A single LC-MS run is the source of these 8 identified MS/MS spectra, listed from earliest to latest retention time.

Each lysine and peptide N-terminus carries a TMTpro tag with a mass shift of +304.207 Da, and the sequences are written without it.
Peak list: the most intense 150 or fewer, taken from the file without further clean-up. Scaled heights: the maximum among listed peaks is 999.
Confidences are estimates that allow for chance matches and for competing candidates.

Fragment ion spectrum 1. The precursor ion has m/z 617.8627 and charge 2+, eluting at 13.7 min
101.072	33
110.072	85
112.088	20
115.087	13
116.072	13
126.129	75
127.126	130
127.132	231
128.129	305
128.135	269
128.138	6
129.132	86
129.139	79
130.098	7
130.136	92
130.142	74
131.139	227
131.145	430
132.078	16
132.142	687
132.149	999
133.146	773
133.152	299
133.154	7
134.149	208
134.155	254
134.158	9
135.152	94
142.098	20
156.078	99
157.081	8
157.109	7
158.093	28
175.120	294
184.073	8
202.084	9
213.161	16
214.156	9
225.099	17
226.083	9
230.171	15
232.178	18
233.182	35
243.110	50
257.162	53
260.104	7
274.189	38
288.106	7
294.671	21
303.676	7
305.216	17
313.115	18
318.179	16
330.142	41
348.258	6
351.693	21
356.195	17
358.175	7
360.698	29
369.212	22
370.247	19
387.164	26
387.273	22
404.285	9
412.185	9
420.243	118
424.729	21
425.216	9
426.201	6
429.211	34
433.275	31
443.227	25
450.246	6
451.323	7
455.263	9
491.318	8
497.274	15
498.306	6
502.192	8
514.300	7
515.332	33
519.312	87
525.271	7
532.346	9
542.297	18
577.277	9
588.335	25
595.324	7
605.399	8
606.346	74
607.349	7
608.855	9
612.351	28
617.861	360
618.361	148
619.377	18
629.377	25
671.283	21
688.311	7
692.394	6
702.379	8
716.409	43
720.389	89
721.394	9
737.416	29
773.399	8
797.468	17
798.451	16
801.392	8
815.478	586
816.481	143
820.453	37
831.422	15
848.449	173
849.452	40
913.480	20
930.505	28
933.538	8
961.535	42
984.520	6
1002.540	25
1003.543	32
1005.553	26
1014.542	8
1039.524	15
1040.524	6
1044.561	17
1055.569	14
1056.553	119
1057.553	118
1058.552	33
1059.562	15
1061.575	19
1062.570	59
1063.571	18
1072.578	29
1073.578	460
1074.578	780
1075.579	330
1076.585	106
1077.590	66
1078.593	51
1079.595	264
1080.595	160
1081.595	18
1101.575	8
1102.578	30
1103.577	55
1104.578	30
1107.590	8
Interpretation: DVSNQIVR [0.99]
Calculated monoisotopic mass: 1233.7002 Da
Precursor mass error: +8.6 ppm
Backbone bonds with an ion: 7 of 7
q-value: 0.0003
Taxon: Mus musculus
Labelled peaks:
101.072 Q immonium
112.088 R-NH3 immonium
126.129 tag reporter
127.126 tag reporter
127.132 tag reporter
128.129 tag reporter
128.135 tag reporter
128.138 tag reporter
129.132 tag reporter
129.139 tag reporter
130.136 tag reporter
130.142 tag reporter
131.139 tag reporter
131.145 tag reporter
132.142 tag reporter
132.149 tag reporter
133.146 tag reporter
133.152 tag reporter
133.154 tag reporter
134.149 tag reporter
134.155 tag reporter
134.158 tag reporter
135.152 tag reporter
157.109 y1-H2O
158.093 y1-NH3
175.120 y1
257.162 y2-NH3
274.189 y2
305.216 cleaved tag
330.142 SNQ internal
356.195 NQI internal
370.247 y3-NH3
387.273 y3
420.243 b1
429.211 VSNQ internal
443.227 SNQI internal
455.263 NQIV internal
491.318 a2
498.306 y4-NH3
515.332 y4
519.312 b2
588.335 b3-H2O
606.346 b3
607.349 b3+i
608.855 precursor-H2O(2+)
612.351 y5-NH3
617.861 precursor(2+)
618.361 precursor(2+)+i
629.377 y5
692.394 a4
702.379 b4-H2O
716.409 y6
720.389 b4
721.394 b4+i
797.468 y7-H2O
798.451 y7-NH3
815.478 y7
816.481 y7+i
820.453 a5
831.422 b5-NH3
848.449 b5
849.452 b5+i
933.538 a6
961.535 b6

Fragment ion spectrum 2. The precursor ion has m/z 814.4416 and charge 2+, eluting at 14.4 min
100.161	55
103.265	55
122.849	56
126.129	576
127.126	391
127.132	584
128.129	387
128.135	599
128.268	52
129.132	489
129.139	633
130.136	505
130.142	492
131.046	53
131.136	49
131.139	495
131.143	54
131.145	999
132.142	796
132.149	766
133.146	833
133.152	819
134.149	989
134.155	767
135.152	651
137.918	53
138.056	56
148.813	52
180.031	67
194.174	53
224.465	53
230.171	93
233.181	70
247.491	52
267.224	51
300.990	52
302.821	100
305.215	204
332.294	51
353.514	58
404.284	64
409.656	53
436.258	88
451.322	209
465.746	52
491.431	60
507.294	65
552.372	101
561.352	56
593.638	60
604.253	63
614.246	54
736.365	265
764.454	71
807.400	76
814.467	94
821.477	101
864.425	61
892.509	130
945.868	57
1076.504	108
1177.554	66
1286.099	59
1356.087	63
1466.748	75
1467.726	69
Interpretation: MANDAGPDTK [0.99]
Calculated monoisotopic mass: 1626.8533 Da
Precursor mass error: +9.5 ppm
Backbone bonds with an ion: 7 of 9
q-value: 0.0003
Taxon: Mus musculus
Labelled peaks:
126.129 tag reporter
127.126 tag reporter
127.132 tag reporter
128.129 tag reporter
128.135 tag reporter
129.132 tag reporter
129.139 tag reporter
130.136 tag reporter
130.142 tag reporter
131.136 tag reporter
131.139 tag reporter
131.143 tag reporter
131.145 tag reporter
132.142 tag reporter
132.149 tag reporter
133.146 tag reporter
133.152 tag reporter
134.149 tag reporter
134.155 tag reporter
135.152 tag reporter
305.215 cleaved tag
436.258 b1
451.322 y1
507.294 b2
552.372 y2
736.365 b4
764.454 y4
807.400 b5
821.477 y5
864.425 b6
892.509 y6
1076.504 b8
1177.554 b9

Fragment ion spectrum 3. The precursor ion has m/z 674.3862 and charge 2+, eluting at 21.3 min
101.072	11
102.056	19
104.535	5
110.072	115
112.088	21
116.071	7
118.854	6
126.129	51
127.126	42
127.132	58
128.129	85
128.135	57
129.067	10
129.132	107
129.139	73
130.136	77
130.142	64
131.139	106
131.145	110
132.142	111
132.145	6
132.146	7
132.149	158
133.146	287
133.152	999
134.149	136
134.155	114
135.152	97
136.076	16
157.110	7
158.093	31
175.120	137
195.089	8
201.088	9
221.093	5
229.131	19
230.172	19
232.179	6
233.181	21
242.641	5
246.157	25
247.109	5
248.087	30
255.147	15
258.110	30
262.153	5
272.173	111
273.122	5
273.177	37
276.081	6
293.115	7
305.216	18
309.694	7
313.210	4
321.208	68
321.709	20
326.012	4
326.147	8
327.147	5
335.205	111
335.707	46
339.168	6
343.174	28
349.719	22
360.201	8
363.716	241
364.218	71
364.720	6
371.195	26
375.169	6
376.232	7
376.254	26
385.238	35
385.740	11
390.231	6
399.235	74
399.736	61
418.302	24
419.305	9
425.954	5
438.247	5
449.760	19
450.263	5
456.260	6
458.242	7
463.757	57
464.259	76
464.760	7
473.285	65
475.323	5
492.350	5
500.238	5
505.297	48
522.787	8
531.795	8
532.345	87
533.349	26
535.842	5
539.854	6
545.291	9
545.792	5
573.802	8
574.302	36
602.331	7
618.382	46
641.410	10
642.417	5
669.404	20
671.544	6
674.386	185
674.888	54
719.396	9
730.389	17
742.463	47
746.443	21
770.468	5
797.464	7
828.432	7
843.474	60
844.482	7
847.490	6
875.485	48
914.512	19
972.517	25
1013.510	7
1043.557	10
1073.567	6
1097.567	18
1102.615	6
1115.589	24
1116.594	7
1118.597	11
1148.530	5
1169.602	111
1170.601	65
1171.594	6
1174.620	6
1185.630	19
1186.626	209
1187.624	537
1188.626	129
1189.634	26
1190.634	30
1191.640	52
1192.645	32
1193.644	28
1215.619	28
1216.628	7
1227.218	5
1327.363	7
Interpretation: AELQELNAR [0.99]
Calculated monoisotopic mass: 1346.7479 Da
Precursor mass error: +7.4 ppm
Backbone bonds with an ion: 8 of 8
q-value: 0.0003
Taxon: Mus musculus
Labelled peaks:
101.072 Q immonium
102.056 E immonium
112.088 R-NH3 immonium
126.129 tag reporter
127.126 tag reporter
127.132 tag reporter
128.129 tag reporter
128.135 tag reporter
129.132 tag reporter
129.139 tag reporter
130.136 tag reporter
130.142 tag reporter
131.139 tag reporter
131.145 tag reporter
132.142 tag reporter
132.145 tag reporter
132.146 tag reporter
132.149 tag reporter
133.146 tag reporter
133.152 tag reporter
134.149 tag reporter
134.155 tag reporter
135.152 tag reporter
157.110 y1-H2O
158.093 y1-NH3
175.120 y1
229.131 y2-NH3
246.157 y2
305.216 cleaved tag
343.174 y3-NH3
360.201 y3
376.254 b1
456.260 y4-NH3
473.285 y4
505.297 b2
602.331 y5
618.382 b3
674.386 precursor(2+)
674.888 precursor(2+)+i
730.389 y6
746.443 b4
843.474 y7
844.482 y7+i
847.490 a5
875.485 b5
972.517 y8
1102.615 b7

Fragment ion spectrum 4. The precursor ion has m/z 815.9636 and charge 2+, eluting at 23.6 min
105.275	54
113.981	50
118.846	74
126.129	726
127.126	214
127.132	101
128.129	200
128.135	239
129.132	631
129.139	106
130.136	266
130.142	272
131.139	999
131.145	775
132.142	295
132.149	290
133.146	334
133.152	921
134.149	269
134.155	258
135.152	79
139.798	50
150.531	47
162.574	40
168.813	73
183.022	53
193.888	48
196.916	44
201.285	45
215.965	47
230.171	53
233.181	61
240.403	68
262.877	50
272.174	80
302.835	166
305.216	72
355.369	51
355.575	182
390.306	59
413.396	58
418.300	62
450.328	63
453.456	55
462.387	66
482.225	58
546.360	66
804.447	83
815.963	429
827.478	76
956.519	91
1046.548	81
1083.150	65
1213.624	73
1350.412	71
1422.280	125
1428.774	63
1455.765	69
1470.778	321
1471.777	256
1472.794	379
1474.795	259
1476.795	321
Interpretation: LQEENQVITPR [0.99]
Calculated monoisotopic mass: 1629.9011 Da
Precursor mass error: +7.1 ppm
Backbone bonds with an ion: 6 of 10
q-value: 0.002
Taxon: Mus musculus
Labelled peaks:
126.129 tag reporter
127.126 tag reporter
127.132 tag reporter
128.129 tag reporter
128.135 tag reporter
129.132 tag reporter
129.139 tag reporter
130.136 tag reporter
130.142 tag reporter
131.139 tag reporter
131.145 tag reporter
132.142 tag reporter
132.149 tag reporter
133.146 tag reporter
133.152 tag reporter
134.149 tag reporter
134.155 tag reporter
135.152 tag reporter
272.174 y2
305.216 cleaved tag
390.306 a1
418.300 b1
546.360 b2
804.447 b4
815.963 precursor(2+)
827.478 y7
956.519 y8
1046.548 b6
1213.624 y10

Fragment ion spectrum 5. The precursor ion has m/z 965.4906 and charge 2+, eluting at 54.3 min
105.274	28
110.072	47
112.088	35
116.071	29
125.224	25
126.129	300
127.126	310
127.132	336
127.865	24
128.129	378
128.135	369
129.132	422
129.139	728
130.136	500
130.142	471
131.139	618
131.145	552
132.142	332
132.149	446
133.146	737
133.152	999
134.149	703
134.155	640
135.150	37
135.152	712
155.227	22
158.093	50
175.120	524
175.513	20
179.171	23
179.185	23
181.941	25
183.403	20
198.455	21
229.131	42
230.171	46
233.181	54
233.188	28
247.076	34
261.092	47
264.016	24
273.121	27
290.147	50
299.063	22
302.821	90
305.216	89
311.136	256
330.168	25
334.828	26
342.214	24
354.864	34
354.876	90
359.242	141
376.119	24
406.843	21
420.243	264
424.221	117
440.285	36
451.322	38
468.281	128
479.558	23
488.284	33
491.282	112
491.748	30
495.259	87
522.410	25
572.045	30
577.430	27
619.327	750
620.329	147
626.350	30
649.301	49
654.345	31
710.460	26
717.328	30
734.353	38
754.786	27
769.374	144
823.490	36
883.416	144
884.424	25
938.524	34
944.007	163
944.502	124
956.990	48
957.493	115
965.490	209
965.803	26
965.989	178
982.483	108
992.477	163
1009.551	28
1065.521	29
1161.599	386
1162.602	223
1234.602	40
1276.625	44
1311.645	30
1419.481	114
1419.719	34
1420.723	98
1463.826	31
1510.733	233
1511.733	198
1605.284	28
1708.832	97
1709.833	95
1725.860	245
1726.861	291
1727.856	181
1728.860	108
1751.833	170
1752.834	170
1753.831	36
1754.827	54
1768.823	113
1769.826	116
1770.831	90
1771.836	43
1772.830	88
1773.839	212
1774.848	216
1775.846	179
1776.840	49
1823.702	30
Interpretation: DAYDNVTLDMELAR [0.99]
Calculated monoisotopic mass: 1928.9474 Da
Precursor mass error: +10.0 ppm
Backbone bonds with an ion: 12 of 13
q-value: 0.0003
Taxon: Mus musculus
Labelled peaks:
112.088 R-NH3 immonium
126.129 tag reporter
127.126 tag reporter
127.132 tag reporter
128.129 tag reporter
128.135 tag reporter
129.132 tag reporter
129.139 tag reporter
130.136 tag reporter
130.142 tag reporter
131.139 tag reporter
131.145 tag reporter
132.142 tag reporter
132.149 tag reporter
133.146 tag reporter
133.152 tag reporter
134.149 tag reporter
134.155 tag reporter
135.150 tag reporter
135.152 tag reporter
158.093 y1-NH3
175.120 y1
229.131 y2-NH3
247.076 DM internal
261.092 ME internal
305.216 cleaved tag
330.168 TLD internal
342.214 y3-NH3
359.242 y3
376.119 DME internal
420.243 b1
424.221 y7(2+)
488.284 y4
491.282 b2
619.327 y5
620.329 y5+i
626.350 a3
654.345 b3
717.328 y6-NH3
734.353 y6
769.374 b4
883.416 b5
884.424 b5+i
965.490 precursor(2+)
965.989 precursor(2+)+i
982.483 b6
1065.521 b7-H2O
1161.599 y10
1162.602 y10+i
1276.625 y11
1311.645 b9
1510.733 y13
1511.733 y13+i

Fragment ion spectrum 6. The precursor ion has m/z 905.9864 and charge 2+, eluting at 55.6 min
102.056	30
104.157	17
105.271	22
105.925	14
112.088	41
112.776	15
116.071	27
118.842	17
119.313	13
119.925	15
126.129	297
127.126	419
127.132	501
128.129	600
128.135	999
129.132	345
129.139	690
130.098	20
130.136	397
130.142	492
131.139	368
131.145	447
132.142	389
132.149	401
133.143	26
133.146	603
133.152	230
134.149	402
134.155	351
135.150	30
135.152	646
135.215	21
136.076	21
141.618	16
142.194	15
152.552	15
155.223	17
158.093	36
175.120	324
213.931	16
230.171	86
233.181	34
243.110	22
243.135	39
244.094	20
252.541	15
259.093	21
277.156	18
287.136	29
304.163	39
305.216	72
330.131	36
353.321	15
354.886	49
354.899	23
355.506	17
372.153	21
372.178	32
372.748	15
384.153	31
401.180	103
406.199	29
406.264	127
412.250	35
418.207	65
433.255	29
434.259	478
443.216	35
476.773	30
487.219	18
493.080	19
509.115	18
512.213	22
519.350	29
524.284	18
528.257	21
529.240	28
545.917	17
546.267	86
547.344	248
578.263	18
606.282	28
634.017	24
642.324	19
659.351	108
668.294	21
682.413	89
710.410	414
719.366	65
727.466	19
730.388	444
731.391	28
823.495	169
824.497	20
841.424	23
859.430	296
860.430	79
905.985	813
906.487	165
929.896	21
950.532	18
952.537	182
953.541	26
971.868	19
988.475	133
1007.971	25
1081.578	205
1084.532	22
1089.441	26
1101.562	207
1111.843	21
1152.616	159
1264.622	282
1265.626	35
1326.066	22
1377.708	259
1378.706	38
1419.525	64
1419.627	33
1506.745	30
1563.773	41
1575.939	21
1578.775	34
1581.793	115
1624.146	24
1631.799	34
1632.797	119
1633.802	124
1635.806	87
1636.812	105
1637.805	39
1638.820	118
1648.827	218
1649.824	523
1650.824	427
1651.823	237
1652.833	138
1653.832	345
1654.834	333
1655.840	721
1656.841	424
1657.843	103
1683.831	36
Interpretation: ELYIEEALQNER [0.99]
Calculated monoisotopic mass: 1809.9433 Da
Precursor mass error: +8.2 ppm
Backbone bonds with an ion: 11 of 11
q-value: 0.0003
Taxon: Mus musculus
Labelled peaks:
102.056 E immonium
112.088 R-NH3 immonium
126.129 tag reporter
127.126 tag reporter
127.132 tag reporter
128.129 tag reporter
128.135 tag reporter
129.132 tag reporter
129.139 tag reporter
130.136 tag reporter
130.142 tag reporter
131.139 tag reporter
131.145 tag reporter
132.142 tag reporter
132.149 tag reporter
133.143 tag reporter
133.146 tag reporter
133.152 tag reporter
134.149 tag reporter
134.155 tag reporter
135.150 tag reporter
135.152 tag reporter
136.076 Y immonium
158.093 y1-NH3
175.120 y1
243.110 QN internal
243.135 IE internal
244.094 NE internal
259.093 EE internal
277.156 LY internal
287.136 y2-NH3
304.163 y2
305.216 cleaved tag
330.131 EEA internal
372.153 QNE internal
372.178 IEE internal
401.180 y3-NH3
406.199 YIE internal
406.264 a1
418.207 y3
434.259 b1
443.216 IEEA internal
519.350 a2
528.257 y4-H2O
529.240 y4-NH3
546.267 y4
547.344 b2
642.324 y5-NH3
659.351 y5
682.413 a3
710.410 b3
730.388 y6
731.391 y6+i
823.495 b4
824.497 b4+i
841.424 y7-H2O
859.430 y7
860.430 y7+i
905.985 precursor(2+)
906.487 precursor(2+)+i
952.537 b5
953.541 b5+i
988.475 y8
1081.578 b6
1084.532 y9-NH3
1101.562 y9
1152.616 b7
1264.622 y10
1265.626 y10+i
1377.708 y11
1378.706 y11+i

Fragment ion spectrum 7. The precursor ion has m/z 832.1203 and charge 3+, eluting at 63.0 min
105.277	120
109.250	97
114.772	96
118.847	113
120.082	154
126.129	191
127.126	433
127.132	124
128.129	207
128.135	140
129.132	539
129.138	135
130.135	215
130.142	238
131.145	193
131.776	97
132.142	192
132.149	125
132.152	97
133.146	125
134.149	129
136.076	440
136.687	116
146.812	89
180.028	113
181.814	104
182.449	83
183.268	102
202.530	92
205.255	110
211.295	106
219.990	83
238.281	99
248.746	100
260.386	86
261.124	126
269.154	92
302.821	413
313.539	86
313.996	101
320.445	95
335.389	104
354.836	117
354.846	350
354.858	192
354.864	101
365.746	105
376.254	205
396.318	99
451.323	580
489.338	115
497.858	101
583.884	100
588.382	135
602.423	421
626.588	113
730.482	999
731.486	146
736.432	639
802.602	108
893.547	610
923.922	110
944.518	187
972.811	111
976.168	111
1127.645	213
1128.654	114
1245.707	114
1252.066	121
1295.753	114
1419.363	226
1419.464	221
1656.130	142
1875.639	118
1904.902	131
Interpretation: ALIQYFSPYVSADM(ox)HK [0.99]
Calculated monoisotopic mass: 2493.3223 Da
Precursor mass error: +6.7 ppm
Backbone bonds with an ion: 8 of 15
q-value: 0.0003
Taxon: Mus musculus
Labelled peaks:
120.082 F immonium
126.129 tag reporter
127.126 tag reporter
127.132 tag reporter
128.129 tag reporter
128.135 tag reporter
129.132 tag reporter
129.138 tag reporter
130.135 tag reporter
130.142 tag reporter
131.145 tag reporter
132.142 tag reporter
132.149 tag reporter
132.152 tag reporter
133.146 tag reporter
134.149 tag reporter
136.076 Y immonium
376.254 b1
451.323 y1
489.338 b2
588.382 y2
602.423 b3
730.482 b4
731.486 b4+i
893.547 b5
944.518 y6-CH4SO
1127.645 b7
1128.654 b7+i

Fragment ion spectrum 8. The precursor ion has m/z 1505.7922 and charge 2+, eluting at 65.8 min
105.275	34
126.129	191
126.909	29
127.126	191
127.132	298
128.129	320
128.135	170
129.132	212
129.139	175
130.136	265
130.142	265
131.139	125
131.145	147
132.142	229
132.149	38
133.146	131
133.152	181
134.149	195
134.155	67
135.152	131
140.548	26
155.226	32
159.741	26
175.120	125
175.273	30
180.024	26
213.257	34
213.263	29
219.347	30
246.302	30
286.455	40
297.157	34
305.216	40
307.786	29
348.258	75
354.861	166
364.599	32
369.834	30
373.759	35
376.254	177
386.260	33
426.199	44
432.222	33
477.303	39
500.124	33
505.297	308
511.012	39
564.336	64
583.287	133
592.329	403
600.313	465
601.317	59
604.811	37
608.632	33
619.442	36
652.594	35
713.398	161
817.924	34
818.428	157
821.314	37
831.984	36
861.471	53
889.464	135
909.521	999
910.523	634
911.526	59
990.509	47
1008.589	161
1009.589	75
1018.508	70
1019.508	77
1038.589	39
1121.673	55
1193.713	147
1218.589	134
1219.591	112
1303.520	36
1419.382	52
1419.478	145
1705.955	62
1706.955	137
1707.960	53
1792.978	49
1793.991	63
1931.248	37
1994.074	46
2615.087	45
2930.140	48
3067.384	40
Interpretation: AESPEAEAESPLSSEALVPVLPAQER [0.99]
Calculated monoisotopic mass: 3009.5467 Da
Precursor mass error: +7.7 ppm
Backbone bonds with an ion: 15 of 25
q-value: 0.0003
Taxon: Mus musculus
Labelled peaks:
126.129 tag reporter
127.126 tag reporter
127.132 tag reporter
128.129 tag reporter
128.135 tag reporter
129.132 tag reporter
129.139 tag reporter
130.136 tag reporter
130.142 tag reporter
131.139 tag reporter
131.145 tag reporter
132.142 tag reporter
132.149 tag reporter
133.146 tag reporter
133.152 tag reporter
134.149 tag reporter
134.155 tag reporter
135.152 tag reporter
175.120 y1
297.157 PAQ internal
305.216 cleaved tag
348.258 a1
376.254 b1
426.199 PAQE internal
432.222 y3
477.303 a2
505.297 b2
564.336 a3
583.287 y5-NH3
592.329 b3
600.313 y5
601.317 y5+i
713.398 y6
818.428 b5
861.471 a6
889.464 b6
909.521 y8
910.523 y8+i
911.526 y8+2i
990.509 a7
1008.589 y9
1009.589 y9+i
1018.508 b7
1019.508 b7+i
1121.673 y10
1218.589 b9
1219.591 b9+i
1705.955 y16
1792.978 y17
1793.991 y17+i

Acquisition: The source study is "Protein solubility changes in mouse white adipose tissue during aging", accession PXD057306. The sample under study is from Mus musculus. The study examines how protein solubility (the insoluble proteome) changes in mouse white adipose tissue with aging. Soluble and insoluble tissue fractions were labeled with 18-plex TMT, pooled into one mix, and analyzed as a series of basic pH reverse phase fractions. Recorded for this sample: run type: fraction series; material: white adipose tissue; fraction: basic pH reverse phase fraction 19. The protease used was trypsin. How were the spectra acquired? On Q Exactive HF, using HCD.